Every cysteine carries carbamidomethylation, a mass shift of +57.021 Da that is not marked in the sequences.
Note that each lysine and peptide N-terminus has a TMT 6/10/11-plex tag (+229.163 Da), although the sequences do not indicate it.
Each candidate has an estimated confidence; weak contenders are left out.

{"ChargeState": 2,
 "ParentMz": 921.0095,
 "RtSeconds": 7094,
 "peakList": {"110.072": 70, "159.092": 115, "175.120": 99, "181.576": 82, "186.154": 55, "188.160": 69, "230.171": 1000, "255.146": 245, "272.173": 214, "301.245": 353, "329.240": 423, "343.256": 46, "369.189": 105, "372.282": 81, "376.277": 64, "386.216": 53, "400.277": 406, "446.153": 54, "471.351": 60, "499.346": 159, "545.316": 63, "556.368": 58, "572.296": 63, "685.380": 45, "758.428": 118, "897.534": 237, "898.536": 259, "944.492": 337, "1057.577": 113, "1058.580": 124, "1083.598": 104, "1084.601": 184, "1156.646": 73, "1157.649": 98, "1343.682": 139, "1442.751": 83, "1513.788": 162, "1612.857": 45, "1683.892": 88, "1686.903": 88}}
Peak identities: 175.120 (y1); 272.173 (y2); 386.216 (y3); 572.296 (y4); 685.380 (y5); 897.534 (y7); 1083.598 (y9); 329.240 (b1); 400.277 (b2); 499.346 (b3); 556.368 (b4); 758.428 (b6); 944.492 (b8); 1057.577 (b9); 1156.646 (b10); 255.146 (y2-NH3); 369.189 (y3-NH3); 301.245 (a1); 372.282 (a2); 471.351 (a3); 159.092 (immonium W); 230.171 (intact tag); 898.536 (y7 iso1); 1058.580 (b9 iso1); 1157.649 (b10 iso1)
Possible peptides:
* VAVGSDADLVIWNPR	secure
Modified residues: only the fixed ones; Theoretical neutral mass: 1840.0046 Da; Error: -0.1 ppm; Backbone bonds with an ion: 12 of 14; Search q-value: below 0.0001; Precursor neutral mass: 1840.004 Da; Order taken from the database: S5-D6, A7-D8

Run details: Biological source: Mus musculus. The sample: strain: C57BL/6J background; material: hippocampus; time: postnatal day 20; extract: total proteome (phospho-enrichment flow-through), high-pH reversed-phase fraction; tmt mix: 5 control and 5 Ndr1/2 double knockout hippocampi; fraction: high-pH fraction 4. Enzyme used for proteolysis: trypsin. Measured on Orbitrap Eclipse (HCD).